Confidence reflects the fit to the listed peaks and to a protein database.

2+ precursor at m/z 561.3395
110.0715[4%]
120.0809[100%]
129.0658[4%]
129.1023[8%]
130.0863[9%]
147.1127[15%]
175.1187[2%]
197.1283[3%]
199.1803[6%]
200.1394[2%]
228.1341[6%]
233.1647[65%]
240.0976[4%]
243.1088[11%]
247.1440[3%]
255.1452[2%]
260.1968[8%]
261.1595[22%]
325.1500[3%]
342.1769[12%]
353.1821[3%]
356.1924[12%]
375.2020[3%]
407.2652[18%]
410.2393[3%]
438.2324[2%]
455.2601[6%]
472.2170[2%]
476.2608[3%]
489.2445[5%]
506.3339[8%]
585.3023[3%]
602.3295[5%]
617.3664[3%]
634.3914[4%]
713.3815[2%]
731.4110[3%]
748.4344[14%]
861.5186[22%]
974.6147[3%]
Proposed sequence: FLLNQVFLK
Probability: 99%
Next best: n/a
Modified residues: none | Elemental formula: C56H88N12O12 | Precursor mass error: -0.0 ppm | Share of listed intensity explained: 87% | Protein's organism: Spodoptera frugiperda | Residues the ladder does not order: F1-L2
Explained peaks: 120.0809 [imm(F)] | 129.1023 [y1-H2O] | 130.0863 [y1-NH3] | 147.1127 [y1] | 200.1394 [int. LN-CO] | 228.1341 [int. LN] | 233.1647 [a2] | 243.1088 [int. NQ] | 247.1440 [int. VF] | 260.1968 [y2] | 261.1595 [b2] | 342.1769 [int. NQV] | 356.1924 [int. LNQ] | 375.2020 [int. QVF] | 407.2652 [y3] | 455.2601 [int. LNQV] | 489.2445 [int. NQVF] | 506.3339 [y4] | 617.3664 [y5-NH3] | 634.3914 [y5] | 731.4110 [y6-NH3] | 748.4344 [y6] | 861.5186 [y7]

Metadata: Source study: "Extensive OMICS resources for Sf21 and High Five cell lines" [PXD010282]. The study covers Spodoptera frugiperda and Trichoplusia ni. Experimental condition: strain: Sf21; material: cells; extract: tryptic peptides, high pH reversed-phase prefractionated; method: MaxQuant Andromeda peak list, HCD FTMS. The sample was digested using trypsin. Where isotope peaks gave a fragment's charge, it was converted to its singly charged m/z.